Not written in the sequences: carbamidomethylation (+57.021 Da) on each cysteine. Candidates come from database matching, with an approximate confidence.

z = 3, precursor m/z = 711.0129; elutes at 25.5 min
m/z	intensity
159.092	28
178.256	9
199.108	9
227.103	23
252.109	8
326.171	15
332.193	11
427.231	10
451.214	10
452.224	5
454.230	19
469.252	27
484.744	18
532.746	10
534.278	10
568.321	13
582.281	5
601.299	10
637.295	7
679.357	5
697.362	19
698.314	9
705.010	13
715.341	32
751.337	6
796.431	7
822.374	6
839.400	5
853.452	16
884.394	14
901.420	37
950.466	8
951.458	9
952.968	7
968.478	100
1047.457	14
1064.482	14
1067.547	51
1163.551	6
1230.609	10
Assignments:
- 332.193: y(3)
- 469.252: y(4)
- 568.321: y(5)
- 697.362: y(6)
- 796.431: y(7)
- 853.452: y(8)
- 427.231: y(8)^2
- 968.478: y(9)
- 484.744: y(9)^2
- 1067.547: y(10)
- 534.278: y(10)^2
- 1230.609: y(11)
- 839.400: y(14)^2
- 952.968: y(16)^2
- 227.103: b(2)
- 326.171: b(3)
- 454.230: b(4)
- 601.299: b(5)
- 715.341: b(6)
- 901.420: b(7)
- 1064.482: b(8)
- 1163.551: b(9)
- 452.224: y(4)-17
- 679.357: y(6)-18
- 950.466: y(9)-18
- 951.458: y(9)-17
- 698.314: b(6)-17
- 884.394: b(7)-17
- 1047.457: b(8)-17
- 199.108: a(2)
- 705.010: p-18^3
- 252.109: internal HN
- 159.092: imm W
Potential peptides:
* PEVQFNWYVDGVEVHNAK: near certain
Modified residues: none | Elemental formula: C98H139N25O29 | Monoisotopic mass: 2130.0171 Da | Mass error: -0.1 ppm | Bonds covered: 14 of 17 | Precursor neutral mass: 2130.017 Da | Peptide ends: one end was not made by the enzyme | Stretches of unproven order: P1-E2, N16-K18

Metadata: The sample comes from Homo sapiens. The sample: material: blood plasma IgG; clinical group: healthy control. Proteolysis was carried out with trypsin. Instrument: Orbitrap Fusion Lumos (fragmentation by HCD).